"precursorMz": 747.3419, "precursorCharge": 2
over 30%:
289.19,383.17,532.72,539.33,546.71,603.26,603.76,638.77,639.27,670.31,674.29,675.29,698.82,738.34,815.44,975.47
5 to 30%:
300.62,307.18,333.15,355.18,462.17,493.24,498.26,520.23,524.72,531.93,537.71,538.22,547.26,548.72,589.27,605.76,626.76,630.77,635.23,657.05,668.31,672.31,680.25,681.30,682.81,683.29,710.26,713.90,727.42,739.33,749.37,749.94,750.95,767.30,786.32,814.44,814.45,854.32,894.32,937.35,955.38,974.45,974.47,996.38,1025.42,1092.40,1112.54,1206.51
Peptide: PGPMHC[Carbamidomethyl]SSTHIAAK (prob. 0.99)
Elemental formula: C62H100N20O19S2
Bonds covered: 12 of 13
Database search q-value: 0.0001
Observed mass: 1492.669 Da
Residues whose order the peaks leave open: P3-M4
Ion assignments: {"289.19": "y3", "355.18": "a4", "383.17": "b4", "520.23": "b5", "537.71": "b10-H2O++", "539.33": "y5", "546.71": "b10++", "547.26": "y10-H2O++", "603.26": "b11++", "603.76": "b11++ M+1", "638.77": "b12++", "639.27": "b12++ M+1", "670.31": "y12++", "674.29": "b13++", "680.25": "b6", "698.82": "y13++", "727.42": "y7", "738.34": "prec-H2O++", "767.30": "b7", "814.44": "y8", "854.32": "b8", "937.35": "b9-H2O", "955.38": "b9", "974.47": "y9"}

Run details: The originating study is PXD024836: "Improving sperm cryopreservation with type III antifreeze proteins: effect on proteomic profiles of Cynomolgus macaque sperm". Conditions of this sample: organism: Macaca fascicularis; material: sperm. Protein digestion was performed with trypsin. Measurements were performed with timsTOF Pro as the instrument.